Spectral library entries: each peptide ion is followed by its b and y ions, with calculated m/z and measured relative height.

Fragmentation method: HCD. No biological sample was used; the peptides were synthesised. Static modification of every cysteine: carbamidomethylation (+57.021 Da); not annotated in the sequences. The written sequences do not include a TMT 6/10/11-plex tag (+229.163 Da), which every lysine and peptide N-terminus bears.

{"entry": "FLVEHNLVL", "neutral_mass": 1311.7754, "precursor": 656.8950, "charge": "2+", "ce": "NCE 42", "mz": [231.170,377.239,428.250,485.271,490.323,541.813,589.391,718.434,855.493], "intensity": [2,15,72,47,31,3,35,100,4], "annotation": ["y2+","b1+","b5++","b6++","b2+","b7++","b3+","b4+","b5+"]}

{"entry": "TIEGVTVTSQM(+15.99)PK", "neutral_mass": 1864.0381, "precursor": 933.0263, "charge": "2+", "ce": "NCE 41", "mz": [331.218,376.276,444.302,473.328,573.345,630.366,729.434,830.482,929.551,936.502,1030.598,1117.630,1245.689], "intensity": [64,28,32,100,44,60,48,42,19,1,11,5,5], "annotation": ["b1+","y1+","b2+","y2+","b3+","b4+","b5+","b6+","b7+","y6+","b8+","b9+","b10+"]}

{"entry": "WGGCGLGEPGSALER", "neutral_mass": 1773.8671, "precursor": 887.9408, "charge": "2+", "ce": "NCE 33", "mz": [175.119,304.162,416.250,417.246,473.271,488.283,530.292,575.315,632.336,690.323,729.389,747.345,858.432,860.429,915.453,917.450,1028.537,1046.493,1085.559,1200.567,1245.589,1287.599,1302.611,1358.636,1359.632,1471.720,1600.763], "intensity": [72,6,51,9,15,6,10,4,2,12,100,12,5,22,17,13,3,70,9,2,4,3,6,5,26,2,5], "annotation": ["y1+","y2+","b1+","y3+","b2+","y4+","b3+","y5+","y6+","b4+","y7+","b5+","y8+","b6+","y9+","b7+","y10+","b8+","y11+","b10+","y12+","b11+","y13+","b12+","y14+","b13+","b14+"]}

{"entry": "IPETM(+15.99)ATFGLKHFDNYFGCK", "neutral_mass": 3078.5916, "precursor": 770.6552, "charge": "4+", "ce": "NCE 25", "mz": [343.254,370.702,376.276,536.306,569.350,593.328,601.008,640.303,648.678,650.030,670.397,688.373,697.701,708.832,726.387,731.384,740.396,780.741,829.764,832.478,848.771,887.461,888.470,901.008,913.122,944.003,972.514,974.542,989.518,1017.503,1046.048,1096.572,1132.090,1132.529,1279.598,1416.657], "intensity": [36,11,27,20,9,100,27,7,7,31,16,53,7,18,40,16,91,96,100,20,22,20,13,9,27,11,47,18,18,33,33,11,9,29,9,7], "annotation": ["b1+","y4++","y1+","y2+","b3+","y3+","b12+++","y8++","y12+++","b13+++","b4+","b14+++","y13+++","y9++","b15+++","y14+++","y4+","b16+++","b17+++","b11++","b18+++","y10++","b6+","b12++","y19+++","y11++","y12++","b13++","b7+","y6+","y13++","y14++","y15++","y7+","y8+","y9+"]}

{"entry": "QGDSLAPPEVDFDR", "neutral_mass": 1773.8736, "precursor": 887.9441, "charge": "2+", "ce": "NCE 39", "mz": [175.119,290.146,358.229,415.250,437.214,530.277,552.241,617.309,651.310,730.393,780.352,801.430,877.405,898.483,974.458,1045.495,1124.578,1158.579,1245.611,1417.659], "intensity": [100,7,31,9,76,57,5,30,10,32,1,32,4,1,16,5,1,2,9,1], "annotation": ["y1+","y2+","b1+","b2+","y3+","b3+","y4+","b4+","y5+","b5+","y6+","b6+","y7+","b7+","y8+","y9+","b9+","y10+","y11+","y13+"]}